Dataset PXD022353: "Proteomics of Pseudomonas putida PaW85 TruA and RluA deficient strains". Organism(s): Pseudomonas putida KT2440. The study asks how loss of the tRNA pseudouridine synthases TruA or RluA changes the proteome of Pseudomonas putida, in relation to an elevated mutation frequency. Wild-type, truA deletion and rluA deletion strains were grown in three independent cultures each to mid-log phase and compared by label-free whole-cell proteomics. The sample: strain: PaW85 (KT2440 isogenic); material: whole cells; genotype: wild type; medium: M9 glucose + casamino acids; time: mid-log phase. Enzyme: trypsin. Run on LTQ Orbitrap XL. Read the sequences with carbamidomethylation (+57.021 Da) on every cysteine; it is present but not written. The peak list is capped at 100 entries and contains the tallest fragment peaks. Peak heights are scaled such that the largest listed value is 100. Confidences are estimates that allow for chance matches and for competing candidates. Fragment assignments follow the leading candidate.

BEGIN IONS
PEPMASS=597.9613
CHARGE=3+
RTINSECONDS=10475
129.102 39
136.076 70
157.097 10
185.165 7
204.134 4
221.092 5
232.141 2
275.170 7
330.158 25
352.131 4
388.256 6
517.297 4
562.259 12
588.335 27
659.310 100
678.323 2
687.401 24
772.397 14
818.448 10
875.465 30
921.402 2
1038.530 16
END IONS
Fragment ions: 232.141 -> y_2 | 562.259 -> y_5 | 659.310 -> y_6 | 330.158 -> y_6^2 | 772.397 -> y_7 | 678.323 -> b_6 | 921.402 -> b_9
Possible peptides:
- SCGFLIADGVLPSNEGR - good
Mods: only the fixed ones
Chemical formula: C76H122N22O26S
Error: -0.0 ppm
Protein match: Alanine--tRNA ligase (alaS, Q88EI8)
Protein positions: 288-304
Order taken from the database: S1-I6, A7-G9, S13-E15, G16-R17